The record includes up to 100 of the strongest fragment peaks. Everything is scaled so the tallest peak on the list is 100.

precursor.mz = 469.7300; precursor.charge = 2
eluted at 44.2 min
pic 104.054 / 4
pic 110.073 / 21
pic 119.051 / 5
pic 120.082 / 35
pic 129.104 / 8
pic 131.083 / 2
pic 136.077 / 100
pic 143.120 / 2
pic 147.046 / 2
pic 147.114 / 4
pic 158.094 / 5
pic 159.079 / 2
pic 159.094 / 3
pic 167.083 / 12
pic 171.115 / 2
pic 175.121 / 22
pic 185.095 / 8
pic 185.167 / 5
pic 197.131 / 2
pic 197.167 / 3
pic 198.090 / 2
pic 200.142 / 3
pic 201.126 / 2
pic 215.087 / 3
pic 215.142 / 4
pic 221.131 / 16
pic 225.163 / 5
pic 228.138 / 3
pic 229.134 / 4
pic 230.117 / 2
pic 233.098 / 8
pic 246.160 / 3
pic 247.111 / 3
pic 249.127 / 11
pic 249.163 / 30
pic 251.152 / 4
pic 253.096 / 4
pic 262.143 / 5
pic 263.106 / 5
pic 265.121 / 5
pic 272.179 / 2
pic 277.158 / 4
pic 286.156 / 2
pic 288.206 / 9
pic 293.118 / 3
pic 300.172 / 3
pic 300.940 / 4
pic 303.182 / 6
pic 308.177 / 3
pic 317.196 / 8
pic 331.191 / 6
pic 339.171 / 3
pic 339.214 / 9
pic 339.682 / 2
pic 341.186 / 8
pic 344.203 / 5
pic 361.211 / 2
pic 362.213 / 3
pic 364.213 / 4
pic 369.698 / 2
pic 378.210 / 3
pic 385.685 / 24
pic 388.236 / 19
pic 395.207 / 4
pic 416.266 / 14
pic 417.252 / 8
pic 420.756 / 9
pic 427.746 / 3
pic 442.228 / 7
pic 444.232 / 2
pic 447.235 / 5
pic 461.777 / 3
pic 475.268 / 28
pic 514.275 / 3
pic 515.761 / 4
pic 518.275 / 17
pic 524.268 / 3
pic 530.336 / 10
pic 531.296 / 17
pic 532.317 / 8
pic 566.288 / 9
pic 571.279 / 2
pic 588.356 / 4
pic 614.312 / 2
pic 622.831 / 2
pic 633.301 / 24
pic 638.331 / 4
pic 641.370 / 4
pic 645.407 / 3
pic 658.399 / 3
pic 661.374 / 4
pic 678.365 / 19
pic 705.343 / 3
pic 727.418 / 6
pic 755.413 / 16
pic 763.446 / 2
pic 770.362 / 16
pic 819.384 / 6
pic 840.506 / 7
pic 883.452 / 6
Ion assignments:
104.05  immonium M
120.08  immonium F
158.09  y1-NH3
175.12  y1
233.10  a2
286.16  y2-NH3
303.18  y2
339.68  y5++
416.27  y3
514.28  y4-NH3
531.30  y4
678.37  y5
Sequence: EMFDLQR
Conf.: 95%
Calculated monoisotopic mass: 937.4328 Da; Matched intensity: 17%; Neutral mass: 937.445 Da; Order taken from the database: E1-M2
Likely co-fragmented peptide: GIHSFYNLSAAAR, charge 3, m/z 469.58; its peaks: b2 171.12, y2 246.16, b3 308.18, y3 317.20, y4 388.24, b4 395.21, y5 475.27, y6 588.36, b6 705.34, b7 819.38

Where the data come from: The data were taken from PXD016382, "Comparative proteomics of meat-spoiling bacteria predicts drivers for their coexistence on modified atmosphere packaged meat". Sample conditions: material: bacterial cells; medium: meat simulation medium; time: exponential growth phase. Proteins were proteolysed with trypsin. Spectra were recorded on Q Exactive HF-X using HCD fragmentation.